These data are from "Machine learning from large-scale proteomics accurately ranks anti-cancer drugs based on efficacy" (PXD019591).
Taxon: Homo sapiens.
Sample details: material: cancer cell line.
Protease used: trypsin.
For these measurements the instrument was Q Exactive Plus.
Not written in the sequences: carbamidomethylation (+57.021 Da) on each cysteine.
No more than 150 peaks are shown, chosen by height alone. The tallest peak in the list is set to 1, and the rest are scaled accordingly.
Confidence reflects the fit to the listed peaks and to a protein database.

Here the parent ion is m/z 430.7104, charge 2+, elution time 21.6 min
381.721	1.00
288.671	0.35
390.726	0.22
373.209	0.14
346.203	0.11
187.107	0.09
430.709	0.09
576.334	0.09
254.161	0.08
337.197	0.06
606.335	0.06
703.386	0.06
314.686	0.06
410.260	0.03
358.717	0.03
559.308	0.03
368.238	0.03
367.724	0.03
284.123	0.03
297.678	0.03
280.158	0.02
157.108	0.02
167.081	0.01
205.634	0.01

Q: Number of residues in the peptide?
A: 7 amino acid residues.

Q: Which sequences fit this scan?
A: RPRPS(ph)PA
Reliability: 99%

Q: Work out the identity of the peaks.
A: y2 = 187.107, b2 = 254.161, b5-H3PO4++ = 288.671, b6-H3PO4++ = 337.197, prec-H3PO4++ = 381.721, b3 = 410.260, prec++ = 430.709, b5-H3PO4 = 576.334, y6-H3PO4 = 606.335

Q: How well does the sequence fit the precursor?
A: The expected m/z is 430.7106, making the error -0.4 ppm.

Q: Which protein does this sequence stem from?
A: La-related protein 1 (LARP1, Q6PKG0), residues 563 to 569.

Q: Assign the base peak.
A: The peak at m/z 381.721 belongs to prec-H3PO4++, i.e. the whole peptide after loss of phosphoric acid.

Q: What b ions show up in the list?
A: b2 and b3.